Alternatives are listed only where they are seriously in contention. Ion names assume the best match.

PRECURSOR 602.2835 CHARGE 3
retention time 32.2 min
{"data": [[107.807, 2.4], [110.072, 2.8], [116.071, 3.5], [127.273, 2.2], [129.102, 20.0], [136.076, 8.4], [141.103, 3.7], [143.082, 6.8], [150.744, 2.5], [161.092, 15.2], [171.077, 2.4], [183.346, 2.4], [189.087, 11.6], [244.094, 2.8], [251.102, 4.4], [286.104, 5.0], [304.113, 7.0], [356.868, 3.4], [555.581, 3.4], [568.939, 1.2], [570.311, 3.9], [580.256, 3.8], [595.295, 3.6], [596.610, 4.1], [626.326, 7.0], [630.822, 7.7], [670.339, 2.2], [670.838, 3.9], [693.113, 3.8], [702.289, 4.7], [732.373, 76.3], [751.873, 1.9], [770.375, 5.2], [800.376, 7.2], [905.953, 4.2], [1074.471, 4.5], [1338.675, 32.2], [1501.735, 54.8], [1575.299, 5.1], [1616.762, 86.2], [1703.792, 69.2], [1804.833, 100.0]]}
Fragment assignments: {"y6": 732.373, "y10++": 626.326, "y11": 1338.675, "y12": 1501.735, "y13": 1616.762, "y14": 1703.792, "b2": 189.087, "b3": 304.113, "y2-H2O": 244.094, "y13-NH3++": 800.376, "b2-H2O": 171.077, "b3-H2O": 286.104, "a2": 161.092, "precursor-NH3+++": 596.610, "precursor": 1804.833, "int(YS)": 251.102, "imm(Y)": 136.076}
Proposed sequence: TSDYSKYLDSRRAQD
Reliability: fairly confident, 90%
Lower-ranked matches: none in contention
PTMs: none; Explained intensity: 82%; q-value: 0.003; Precursor neutral mass: 1803.829 Da

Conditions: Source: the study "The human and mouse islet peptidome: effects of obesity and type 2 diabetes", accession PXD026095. Organisms in this study: Homo sapiens and Mus musculus. Peptides analyzed as is, no protease digest. The instrument was Q Exactive.